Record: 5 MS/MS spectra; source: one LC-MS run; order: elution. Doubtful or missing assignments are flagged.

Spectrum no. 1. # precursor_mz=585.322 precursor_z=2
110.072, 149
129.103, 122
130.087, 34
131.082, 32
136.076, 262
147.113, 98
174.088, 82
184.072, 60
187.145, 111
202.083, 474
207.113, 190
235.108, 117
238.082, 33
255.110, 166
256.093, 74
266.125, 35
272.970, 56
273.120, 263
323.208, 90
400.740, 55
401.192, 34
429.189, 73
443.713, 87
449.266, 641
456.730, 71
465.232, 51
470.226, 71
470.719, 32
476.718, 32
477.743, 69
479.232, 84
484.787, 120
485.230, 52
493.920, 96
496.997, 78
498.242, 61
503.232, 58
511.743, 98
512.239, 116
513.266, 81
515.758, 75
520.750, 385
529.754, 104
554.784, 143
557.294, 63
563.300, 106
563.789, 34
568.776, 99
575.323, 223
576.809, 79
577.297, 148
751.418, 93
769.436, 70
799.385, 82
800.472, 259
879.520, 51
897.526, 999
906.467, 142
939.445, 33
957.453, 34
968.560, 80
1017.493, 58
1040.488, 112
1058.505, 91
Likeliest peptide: NSAPPKPMSLK - almost certain
Theoretical neutral mass: 1168.6274 Da
Backbone bonds with an ion: 5 of 10
Protein: T-complex protein 10A homolog 1 (TCP10L, Q8TDR4)
Measured neutral mass: 1168.629 Da
Fragment ions: 129.103: y1-H2O | 130.087: y1-NH3 | 147.113: y1 | 174.088: a2 | 184.072: b2-H2O | 202.083: b2 | 255.110: b3-H2O | 256.093: b3-NH3 | 273.120: b3 | 323.208: internal-PPK | 400.740: y7++ | 449.266: y8++ | 484.787: y9++ | 575.323: y5 | 576.809: precursor-NH3++ | 800.472: y7 | 879.520: y8-H2O | 897.526: y8 | 968.560: y9

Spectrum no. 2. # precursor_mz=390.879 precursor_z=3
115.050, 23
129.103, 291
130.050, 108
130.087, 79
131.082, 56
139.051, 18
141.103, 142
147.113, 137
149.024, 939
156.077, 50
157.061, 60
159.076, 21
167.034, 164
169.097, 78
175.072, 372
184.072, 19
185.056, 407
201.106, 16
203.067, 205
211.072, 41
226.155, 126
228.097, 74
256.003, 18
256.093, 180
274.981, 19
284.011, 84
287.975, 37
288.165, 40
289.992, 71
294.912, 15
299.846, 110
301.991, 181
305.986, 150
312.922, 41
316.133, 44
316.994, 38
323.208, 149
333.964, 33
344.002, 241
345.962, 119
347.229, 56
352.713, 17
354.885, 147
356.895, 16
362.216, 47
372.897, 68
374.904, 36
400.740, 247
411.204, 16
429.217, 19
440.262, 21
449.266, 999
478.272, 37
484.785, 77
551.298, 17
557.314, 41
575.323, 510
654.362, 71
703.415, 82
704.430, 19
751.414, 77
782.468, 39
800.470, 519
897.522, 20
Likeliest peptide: N(+0.98)SAPPKPMSLK - almost certain
Theoretical neutral mass: 1169.6114 Da
Backbone bonds with an ion: 8 of 10
Protein: T-complex protein 10A homolog 1 (TCP10L, Q8TDR4)
Measured neutral mass: 1169.615 Da
Fragment ions: 129.103: y1-H2O | 130.087: y1-NH3 | 131.082: internal-SA-CO | 141.103: internal-AP-CO | 147.113: y1 | 159.076: internal-SA | 169.097: internal-AP | 175.072: a2 | 185.056: b2-H2O | 203.067: b2 | 226.155: internal-PK | 256.093: b3-H2O | 288.165: y5++ | 299.846: y8+++ | 316.133: internal-PMS | 323.208: internal-PPK | 347.229: y3 | 400.740: y7++ | 429.217: internal-PMSL | 440.262: y8-H2O++ | 449.266: y8++ | 478.272: y4 | 484.785: y9++ | 551.298: internal-PPKPM | 557.314: y5-H2O | 575.323: y5 | 654.362: internal-PKPMSL | 703.415: y6 | 782.468: y7-H2O | 800.470: y7 | 897.522: y8

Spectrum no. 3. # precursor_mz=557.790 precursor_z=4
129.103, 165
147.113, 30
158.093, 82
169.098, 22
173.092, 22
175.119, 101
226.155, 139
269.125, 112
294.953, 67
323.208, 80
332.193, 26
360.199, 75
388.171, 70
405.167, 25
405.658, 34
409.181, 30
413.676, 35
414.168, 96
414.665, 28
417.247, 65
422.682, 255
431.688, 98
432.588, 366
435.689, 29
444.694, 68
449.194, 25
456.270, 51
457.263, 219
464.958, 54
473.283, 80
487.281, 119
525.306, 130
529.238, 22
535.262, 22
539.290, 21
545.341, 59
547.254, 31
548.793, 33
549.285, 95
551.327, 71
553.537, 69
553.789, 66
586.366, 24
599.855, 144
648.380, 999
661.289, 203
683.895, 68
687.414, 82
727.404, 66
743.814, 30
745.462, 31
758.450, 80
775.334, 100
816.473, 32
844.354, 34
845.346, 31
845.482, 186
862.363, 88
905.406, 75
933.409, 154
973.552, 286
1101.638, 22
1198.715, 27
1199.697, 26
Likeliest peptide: Q(+0.98)RSSSNNSAPPKPMSLKIER - more likely than not; alternatively QRSSSN(+0.98)NSAPPKPMSLKIER - less likely
Protein: T-complex protein 10A homolog 1 (TCP10L, Q8TDR4)
Measured neutral mass: 2227.131 Da
Fragment ions, taking the likeliest candidate: 158.093: y1-NH3 | 169.098: internal-AP | 175.119: y1 | 226.155: internal-PK | 269.125: b2-NH3 | 323.208: internal-PPK | 388.171: b7++ | 417.247: y3 | 422.682: b8-H2O++ | 431.688: b8++ | 432.588: y11+++ | 456.270: y12+++ | 487.281: y8++ | 529.238: b5-H2O | 545.341: y4 | 547.254: b5 | 551.327: y9++ | 553.537: precursor-NH3++++ | 553.789: precursor-NH3++++ isotope | 599.855: y10++ | 648.380: y11++ | 661.289: b6 | 683.895: y12++ | 727.404: y13++ | 745.462: y6 | 775.334: b7 | 844.354: b8-H2O | 845.346: b8-NH3 | 862.363: b8 | 905.406: a9 | 933.409: b9 | 973.552: y8 | 1101.638: y9 | 1198.715: y10

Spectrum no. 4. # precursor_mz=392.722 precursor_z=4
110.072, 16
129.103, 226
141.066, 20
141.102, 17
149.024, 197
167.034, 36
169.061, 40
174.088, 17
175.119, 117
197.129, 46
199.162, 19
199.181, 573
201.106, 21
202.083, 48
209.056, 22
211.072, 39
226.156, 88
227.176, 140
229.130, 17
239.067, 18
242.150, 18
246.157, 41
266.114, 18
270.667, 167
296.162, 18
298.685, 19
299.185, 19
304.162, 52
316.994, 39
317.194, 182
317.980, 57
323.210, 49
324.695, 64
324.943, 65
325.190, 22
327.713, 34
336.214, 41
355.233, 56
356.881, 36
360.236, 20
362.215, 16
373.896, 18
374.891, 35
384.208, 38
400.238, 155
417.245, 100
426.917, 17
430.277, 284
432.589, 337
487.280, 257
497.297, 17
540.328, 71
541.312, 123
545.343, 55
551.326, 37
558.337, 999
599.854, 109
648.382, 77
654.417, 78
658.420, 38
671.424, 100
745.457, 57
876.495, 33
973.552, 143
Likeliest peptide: NSAPPKPMSLKIER - almost certain
Theoretical neutral mass: 1566.8552 Da
Backbone bonds with an ion: 12 of 13
Protein: T-complex protein 10A homolog 1 (TCP10L, Q8TDR4)
Measured neutral mass: 1566.859 Da
Fragment ions: 174.088: a2 | 175.119: y1 | 202.083: b2 | 304.162: y2 | 323.210: internal-PPK | 324.695: y11++++ | 324.943: y11++++ isotope | 325.190: y8+++ | 400.238: y10+++ | 417.245: y3 | 432.589: y11+++ | 487.280: y8++ | 545.343: y4 | 551.326: y9++ | 599.854: y10++ | 648.382: y11++ | 658.420: y5 | 745.457: y6 | 876.495: y7 | 973.552: y8

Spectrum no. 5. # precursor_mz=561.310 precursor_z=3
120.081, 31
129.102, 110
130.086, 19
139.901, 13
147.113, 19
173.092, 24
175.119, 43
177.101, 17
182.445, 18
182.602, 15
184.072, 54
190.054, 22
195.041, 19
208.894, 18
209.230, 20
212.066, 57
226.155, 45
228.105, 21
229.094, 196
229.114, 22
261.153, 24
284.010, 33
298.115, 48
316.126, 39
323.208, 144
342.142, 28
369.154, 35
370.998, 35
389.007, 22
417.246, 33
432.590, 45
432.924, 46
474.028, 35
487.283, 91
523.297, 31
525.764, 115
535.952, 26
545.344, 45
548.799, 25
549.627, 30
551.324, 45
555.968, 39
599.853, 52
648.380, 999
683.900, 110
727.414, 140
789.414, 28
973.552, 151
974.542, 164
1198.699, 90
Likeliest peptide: NNSAPPKPMSLKIER - almost certain
Theoretical neutral mass: 1680.8981 Da
Backbone bonds with an ion: 10 of 14
Protein: T-complex protein 10A homolog 1 (TCP10L, Q8TDR4)
Measured neutral mass: 1680.908 Da
Fragment ions: 175.119: y1 | 212.066: b2-NH3 | 226.155: internal-PK | 229.094: b2 | 298.115: b3-H2O | 316.126: b3 | 323.208: internal-PPK | 369.154: b4-H2O | 417.246: y3 | 487.283: y8++ | 523.297: y14+++ | 545.344: y4 | 551.324: y9++ | 599.853: y10++ | 648.380: y11++ | 683.900: y12++ | 727.414: y13++ | 973.552: y8 | 1198.699: y10

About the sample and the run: organism=Homo sapiens. Precursors were fragmented using HCD.